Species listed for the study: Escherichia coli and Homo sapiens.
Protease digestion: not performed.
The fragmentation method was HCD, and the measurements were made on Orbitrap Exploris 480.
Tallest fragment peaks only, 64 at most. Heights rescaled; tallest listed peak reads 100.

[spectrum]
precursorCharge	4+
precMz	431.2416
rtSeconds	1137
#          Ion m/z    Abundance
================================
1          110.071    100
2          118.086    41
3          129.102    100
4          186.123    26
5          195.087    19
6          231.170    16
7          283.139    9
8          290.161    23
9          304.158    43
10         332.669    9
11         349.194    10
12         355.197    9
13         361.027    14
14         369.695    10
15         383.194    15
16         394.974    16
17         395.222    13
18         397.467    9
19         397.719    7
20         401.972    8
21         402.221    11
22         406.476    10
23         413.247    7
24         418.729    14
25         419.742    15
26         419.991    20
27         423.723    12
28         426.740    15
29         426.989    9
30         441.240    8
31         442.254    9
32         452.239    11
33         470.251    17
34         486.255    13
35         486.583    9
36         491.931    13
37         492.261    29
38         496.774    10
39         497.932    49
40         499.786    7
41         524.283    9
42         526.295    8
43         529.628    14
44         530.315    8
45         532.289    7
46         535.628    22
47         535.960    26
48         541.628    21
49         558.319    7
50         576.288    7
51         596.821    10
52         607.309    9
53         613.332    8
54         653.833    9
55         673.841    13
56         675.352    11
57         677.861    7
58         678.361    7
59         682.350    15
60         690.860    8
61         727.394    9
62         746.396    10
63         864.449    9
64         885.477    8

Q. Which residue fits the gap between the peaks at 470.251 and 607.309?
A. The gap is 137.058, which matches histidine (H), residue mass 137.059.

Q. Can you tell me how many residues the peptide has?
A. 16 residues.

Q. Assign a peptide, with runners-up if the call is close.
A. HGKFHGTVKAENGKLV
Posterior probability: 99%

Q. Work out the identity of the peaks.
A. 110.071 [Imm-H] | 497.932 [b14+++] | 304.158 [b5++] | 118.086 [y1+] | 535.960 [b15+++ M+1] | 186.123 [internal GK] | 535.628 [b15+++] | 195.087 [b2+] | 470.251 [b4+] | 231.170 [y2+] | 383.194 [b7++] | 682.350 [b13++] | 426.740 [prec-H2O++++] | 423.723 [b8-H2O++] | 452.239 [b4-H2O+] | 596.821 [b11++] | 496.774 [b9++] | 746.396 [b14++] | 653.833 [b12++] | 426.989 [prec-NH3++++] | 355.197 [b10+++] | 607.309 [b5+] | 864.449 [b8+] | 332.669 [b6++] | 442.254 [a4+] | 558.319 [y11++] | 413.247 [internal NGKL] | 532.289 [b10++]

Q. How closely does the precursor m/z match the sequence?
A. Theoretical m/z 431.2416; mass error 0.0 ppm.

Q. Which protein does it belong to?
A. Glyceraldehyde-3-phosphate dehydrogenase (GAPDH, P04406, Homo sapiens), residues 53 to 68.

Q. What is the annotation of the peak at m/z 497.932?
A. The signal at m/z 497.932 is annotated b14+++: the first 14 residues (HGKFHGTVKAENGK), charge 3+.

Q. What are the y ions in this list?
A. y1, y2 and y11.